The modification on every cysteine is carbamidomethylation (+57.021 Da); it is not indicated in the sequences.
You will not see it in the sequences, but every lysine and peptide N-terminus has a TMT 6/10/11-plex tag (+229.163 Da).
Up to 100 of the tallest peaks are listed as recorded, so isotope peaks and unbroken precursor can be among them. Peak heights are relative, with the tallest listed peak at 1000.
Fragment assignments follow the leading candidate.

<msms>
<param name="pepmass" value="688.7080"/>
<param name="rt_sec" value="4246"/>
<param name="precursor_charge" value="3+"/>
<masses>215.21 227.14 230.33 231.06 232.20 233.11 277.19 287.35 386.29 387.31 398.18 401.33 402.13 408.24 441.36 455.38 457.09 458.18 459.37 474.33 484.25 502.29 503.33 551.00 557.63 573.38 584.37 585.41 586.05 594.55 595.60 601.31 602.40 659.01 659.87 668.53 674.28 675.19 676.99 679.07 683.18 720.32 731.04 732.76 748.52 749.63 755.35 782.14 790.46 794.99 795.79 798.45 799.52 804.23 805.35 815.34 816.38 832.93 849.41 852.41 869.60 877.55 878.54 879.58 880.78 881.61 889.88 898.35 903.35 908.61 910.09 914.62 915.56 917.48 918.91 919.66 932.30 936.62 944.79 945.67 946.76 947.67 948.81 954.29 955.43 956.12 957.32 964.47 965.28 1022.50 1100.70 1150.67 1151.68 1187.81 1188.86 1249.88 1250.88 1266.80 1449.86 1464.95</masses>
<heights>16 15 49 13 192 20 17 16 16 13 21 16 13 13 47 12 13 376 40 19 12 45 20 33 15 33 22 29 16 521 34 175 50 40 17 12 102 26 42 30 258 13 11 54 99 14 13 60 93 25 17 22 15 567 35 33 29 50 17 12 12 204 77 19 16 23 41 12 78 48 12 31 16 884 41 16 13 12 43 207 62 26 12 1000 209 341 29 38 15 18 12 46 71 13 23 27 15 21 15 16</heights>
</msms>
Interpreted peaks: 232.20 [y(2) +GR], 458.18 [y(4) +PE], 815.34 [y(5) +K], 914.62 [y(6) +V], 551.00 [y(8)^2 +GE], 594.55 [y(9)^2 +S], 659.01 [y(10)^2 +E], 732.76 [y(11)^2 +F], 782.14 [y(12)^2 +V], 502.29 [b(3) +GNT], 601.31 [b(4) +V], 748.52 [b(5) +F], 877.55 [b(6) +E], 964.47 [b(7) +S], 1150.67 [b(9) +GE], 804.23 [b(11)^2 +VK], 917.48 [b(13)^2 +PE], 945.67 [b(14)^2 +G], 798.45 [y(5)-NH3], 585.41 [y(9)-H2O^2], 584.37 [b(4)-NH3], 794.99 [b(11)-H2O^2], 573.38 [a(4)], 683.18 [prec-H2O^3], 459.37 [y(4) iso1], 503.33 [b(3) iso1], 602.40 [b(4) iso1], 749.63 [b(5) iso1], 878.54 [b(6) iso1], 915.56 [y(6) iso1], 965.28 [b(7) iso1]
Hits: {"GNTVFESGEVKPEGR": 0.99}
Modified residues: only the fixed ones | Formula: C84[13C]8H148N22[15N]2O29 | Calculated mass: 2063.1053 Da | Precursor error: -1.5 ppm | Intensity explained: 57% | Cleavages seen: 10 of 14 | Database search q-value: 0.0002 | Source protein: Glycoprotein 25l (PAPYR_1553, A0ABQ8UWD0) | Protein positions: 70-84 | Order taken from the database: G1-T3, G8-E9, P12-E13

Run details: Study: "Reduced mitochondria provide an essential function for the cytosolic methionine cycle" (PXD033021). Species of origin: Paratrimastix pyriformis. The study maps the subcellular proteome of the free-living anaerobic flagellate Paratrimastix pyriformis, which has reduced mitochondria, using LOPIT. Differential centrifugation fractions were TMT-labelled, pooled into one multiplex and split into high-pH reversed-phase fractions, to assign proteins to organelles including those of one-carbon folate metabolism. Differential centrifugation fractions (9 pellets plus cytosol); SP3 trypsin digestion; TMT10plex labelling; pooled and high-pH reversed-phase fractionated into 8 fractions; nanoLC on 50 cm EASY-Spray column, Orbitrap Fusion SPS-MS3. Conditions of this sample: material: cells; tmt channels: differential centrifugation subcellular fractions (LOPIT). enzyme=trypsin. The measurements used Orbitrap Fusion as the mass spectrometer and CID for fragmentation. Fragment m/z values are accurate only to about 0.5.